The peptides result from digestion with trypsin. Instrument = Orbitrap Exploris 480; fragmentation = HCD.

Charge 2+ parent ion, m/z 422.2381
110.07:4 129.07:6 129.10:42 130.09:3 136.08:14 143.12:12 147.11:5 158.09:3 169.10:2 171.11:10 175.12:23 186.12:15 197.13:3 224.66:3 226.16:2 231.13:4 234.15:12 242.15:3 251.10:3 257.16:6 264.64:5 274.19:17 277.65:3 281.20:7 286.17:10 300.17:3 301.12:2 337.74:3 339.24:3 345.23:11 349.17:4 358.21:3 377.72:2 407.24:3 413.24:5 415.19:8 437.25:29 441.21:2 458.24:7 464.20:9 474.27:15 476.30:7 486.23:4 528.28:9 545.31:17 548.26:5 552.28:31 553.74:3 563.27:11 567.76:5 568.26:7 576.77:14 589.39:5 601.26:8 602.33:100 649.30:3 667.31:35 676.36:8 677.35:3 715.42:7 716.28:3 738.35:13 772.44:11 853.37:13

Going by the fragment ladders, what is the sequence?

The precursor m/z of 422.2381 at charge 2+ translates to a neutral mass of 842.462 Da.

y ions: C-terminus first, starting mass water plus a proton (19.018):
y1 175.12: +156.10 = R
y2 274.19: +99.07 = V
y3 345.23: +71.04 = A
y4 474.27: +129.04 = E
y5 545.31: +71.04 = A
y6 602.33: +57.02 = G
y7 715.42: +113.09 = L/I
y8 772.44: +57.02 = G
The gap from the last y ion to the whole peptide (MH+) is 71.03, which corresponds to A

b ions: N-terminus first, starting mass one proton (1.007):
b? 129.07: +128.06 = a gap, perhaps Q, or A + G
b? 242.15: +113.08 = L/I

The matching peptide is AGLGAEAVR; 842.461 Da is its calculated mass. The mass differences alone cannot distinguish L from I.

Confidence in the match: 99%
Explained peaks:
y1 175.12
y2 274.19
y3 345.23
y4 474.27
y5 545.31
y6 602.33
y7 715.42
y7^2 358.21
y8 772.44
b2 129.07
b3 242.15
y1-NH3 158.09
y2-NH3 257.16
y5-NH3 528.28
y5-NH3^2 264.64
y8-H2O^2 377.72
b7-H2O 552.28
precursor-H2O^2 413.24
GL-CO internal 143.12
GL internal 171.11
Likely also present: PKHILIVDDSK [z=3] - y1 147.11, b2 226.16, y2 234.15, y3 349.17, y4 464.20, b4 476.30, y5 563.27, b5 589.39, y6 676.36